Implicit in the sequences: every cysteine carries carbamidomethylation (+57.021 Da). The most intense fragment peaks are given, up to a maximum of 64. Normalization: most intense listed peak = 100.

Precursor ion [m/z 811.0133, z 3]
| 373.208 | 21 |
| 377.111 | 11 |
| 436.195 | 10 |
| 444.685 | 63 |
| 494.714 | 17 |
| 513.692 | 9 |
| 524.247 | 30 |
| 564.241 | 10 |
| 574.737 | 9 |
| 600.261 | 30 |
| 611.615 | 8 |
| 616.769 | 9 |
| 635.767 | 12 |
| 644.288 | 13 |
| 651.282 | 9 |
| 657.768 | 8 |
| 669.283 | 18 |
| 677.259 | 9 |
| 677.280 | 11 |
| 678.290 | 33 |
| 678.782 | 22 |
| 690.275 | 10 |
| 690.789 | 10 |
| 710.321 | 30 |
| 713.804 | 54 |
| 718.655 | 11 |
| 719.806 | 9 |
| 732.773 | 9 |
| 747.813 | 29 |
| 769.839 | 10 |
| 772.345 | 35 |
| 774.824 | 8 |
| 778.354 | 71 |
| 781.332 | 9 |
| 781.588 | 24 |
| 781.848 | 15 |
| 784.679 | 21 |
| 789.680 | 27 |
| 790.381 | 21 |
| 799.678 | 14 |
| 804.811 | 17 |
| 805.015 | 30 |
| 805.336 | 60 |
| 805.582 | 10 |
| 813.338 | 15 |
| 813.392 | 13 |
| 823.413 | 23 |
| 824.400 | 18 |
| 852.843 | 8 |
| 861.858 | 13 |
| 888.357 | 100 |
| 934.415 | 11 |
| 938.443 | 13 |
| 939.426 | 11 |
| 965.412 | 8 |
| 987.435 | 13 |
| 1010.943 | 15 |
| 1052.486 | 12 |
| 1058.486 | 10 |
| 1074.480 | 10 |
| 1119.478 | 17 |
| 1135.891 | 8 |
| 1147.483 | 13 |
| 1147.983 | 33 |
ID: HGTDLWIDNM[Oxidation]SSAVPNHS[Phospho]PEK
Match confidence: confident, 99%
Modified residues: oxidation on M10 and phosphorylation on S18 | Chemical formula: C100H152N29O38PS | Monoisotopic mass: 2430.0311 Da | Intensity explained: 66% | Cleavages seen: 13 of 20 | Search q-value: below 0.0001 | Protein match: ADP-ribosylation factor GTPase-activating protein 2 (ARFGAP2, Q8N6H7) | Position in protein: 129-149 | Taxon: Homo sapiens | Residues the ladder does not order: G2-D4, P15-N16, H17-S18, P19-K21
Peak assignments:
  373.208 y3
  677.259 y5
  888.357 y7
  444.685 y7^2
  987.435 y8
  1058.486 y9
  616.769 y11^2
  690.275 y12^2
  804.811 y14^2
  1010.943 y17^2
  1147.483 y20^2
  524.247 b5
  710.321 b6
  823.413 b7
  938.443 b8
  1052.486 b9
  600.261 b10^2
  772.345 b14^2
  790.381 y7-98
  564.241 y10-18^2
  852.843 y15-17^2
  678.290 b12-18^2
  678.782 b12-17^2
  713.804 b13-18^2
  778.354 parent-98^3
  789.680 parent-64^3
  805.015 parent-18^3
  805.336 parent-17^3
  377.111 DNM[Oxidation] internal
  1147.983 y20^2 isotope

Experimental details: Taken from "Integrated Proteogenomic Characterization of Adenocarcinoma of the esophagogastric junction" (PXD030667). Species: Homo sapiens. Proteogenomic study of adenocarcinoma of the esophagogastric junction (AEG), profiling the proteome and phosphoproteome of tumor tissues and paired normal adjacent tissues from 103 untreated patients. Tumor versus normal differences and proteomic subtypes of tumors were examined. The proteins underwent trypsin digestion. The instrument was autoflex.